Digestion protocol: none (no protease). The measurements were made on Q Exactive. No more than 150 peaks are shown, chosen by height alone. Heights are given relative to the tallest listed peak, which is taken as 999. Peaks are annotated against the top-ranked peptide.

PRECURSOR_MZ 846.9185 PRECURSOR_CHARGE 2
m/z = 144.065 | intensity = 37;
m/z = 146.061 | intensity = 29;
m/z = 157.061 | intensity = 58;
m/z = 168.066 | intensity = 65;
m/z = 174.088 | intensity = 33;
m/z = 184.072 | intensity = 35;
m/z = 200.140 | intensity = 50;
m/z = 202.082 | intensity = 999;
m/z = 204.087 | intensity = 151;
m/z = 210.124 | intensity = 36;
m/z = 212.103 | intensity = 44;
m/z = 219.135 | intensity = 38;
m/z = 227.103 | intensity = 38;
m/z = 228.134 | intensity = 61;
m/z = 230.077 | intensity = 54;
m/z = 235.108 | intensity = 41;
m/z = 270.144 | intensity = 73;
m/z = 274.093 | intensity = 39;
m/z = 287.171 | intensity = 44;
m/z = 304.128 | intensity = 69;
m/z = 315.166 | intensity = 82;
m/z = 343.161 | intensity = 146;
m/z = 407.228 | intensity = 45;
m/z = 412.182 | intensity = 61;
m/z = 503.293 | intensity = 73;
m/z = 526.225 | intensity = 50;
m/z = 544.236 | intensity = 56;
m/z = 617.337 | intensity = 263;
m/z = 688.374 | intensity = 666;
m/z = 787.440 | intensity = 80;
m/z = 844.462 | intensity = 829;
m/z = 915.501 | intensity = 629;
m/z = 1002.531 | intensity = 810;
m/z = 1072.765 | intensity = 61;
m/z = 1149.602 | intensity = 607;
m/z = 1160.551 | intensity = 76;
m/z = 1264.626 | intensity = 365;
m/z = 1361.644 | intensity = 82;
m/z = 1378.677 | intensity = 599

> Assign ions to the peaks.
219.135 = y2 +SI, 503.293 = y5 +RGA, 617.337 = y6 +N, 688.374 = y7 +A, 787.440 = y8 +V, 844.462 = y9 +G, 915.501 = y10 +A, 1002.531 = y11 +S, 1149.602 = y12 +F, 1264.626 = y13 +D, 1378.677 = y14 +N, 202.082 = b2 +SN, 315.166 = b3 +I, 544.236 = b5 +ND, 1361.644 = y14-NH3, 184.072 = b2-H2O, 412.182 = b4-NH3, 526.225 = b5-H2O, 174.088 = a2, 287.171 = a3, 200.140 = NI-CO internal, 228.134 = NI internal, 230.077 = ND internal, 235.108 = FS internal, 343.161 = IND internal

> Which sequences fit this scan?
* SNINDFSAGVANRGASI (99%)

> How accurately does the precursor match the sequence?
The error is -0.2 ppm, given a calculated m/z of 846.9186.

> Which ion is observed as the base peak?
For m/z 202.082, the assignment is b2: the first 2 residues (SN), charge 1+.